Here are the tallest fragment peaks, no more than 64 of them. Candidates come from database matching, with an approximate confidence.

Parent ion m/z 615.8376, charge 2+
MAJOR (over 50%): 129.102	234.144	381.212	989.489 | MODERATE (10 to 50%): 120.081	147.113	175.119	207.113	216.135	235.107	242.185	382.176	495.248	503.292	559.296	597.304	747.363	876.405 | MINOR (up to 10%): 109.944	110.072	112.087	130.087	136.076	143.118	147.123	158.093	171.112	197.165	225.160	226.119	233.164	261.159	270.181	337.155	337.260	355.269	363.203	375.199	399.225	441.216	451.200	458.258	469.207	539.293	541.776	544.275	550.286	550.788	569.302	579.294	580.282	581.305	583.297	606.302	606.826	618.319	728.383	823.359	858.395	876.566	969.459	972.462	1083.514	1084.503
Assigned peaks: {"175.119": "y1 +R", "375.199": "y3 +AE", "503.292": "y4 +K", "618.319": "y5 +D", "747.363": "y6 +E", "876.405": "y7 +E", "989.489": "y8 +L", "495.248": "y8²⁺", "559.296": "y9²⁺ +K", "242.185": "b2 +LK", "355.269": "b3 +L", "728.383": "b6 +EED", "158.093": "y1-NH3", "858.395": "y7-H2O", "972.462": "y8-NH3", "550.286": "y9-H2O²⁺", "550.788": "y9-NH3²⁺", "225.160": "b2-NH3", "337.260": "b3-H2O", "112.087": "imm(R-NH3)"}
Best candidate: LKLEEDKAER - 0.99
Theoretical neutral mass: 1229.6616 Da
Precursor mass error: -0.7 ppm
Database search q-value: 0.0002
Precursor neutral mass: 1229.661 Da
Residues the ladder does not order: A8-E9

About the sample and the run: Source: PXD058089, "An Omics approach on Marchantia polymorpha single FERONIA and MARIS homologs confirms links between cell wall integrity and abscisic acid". The sample under study is from Marchantia polymorpha. Recorded for this sample: run type: fraction series; material: thallus with rhizoids; pooled conditions: Tak-1, Tak-2, Mpfer-1, Mpmri-1; extract: strong cation exchange fractionation; fraction: SCX fraction 8. The peptides result from digestion with trypsin. The spectra come from Q Exactive Plus, and fragmentation was by HCD.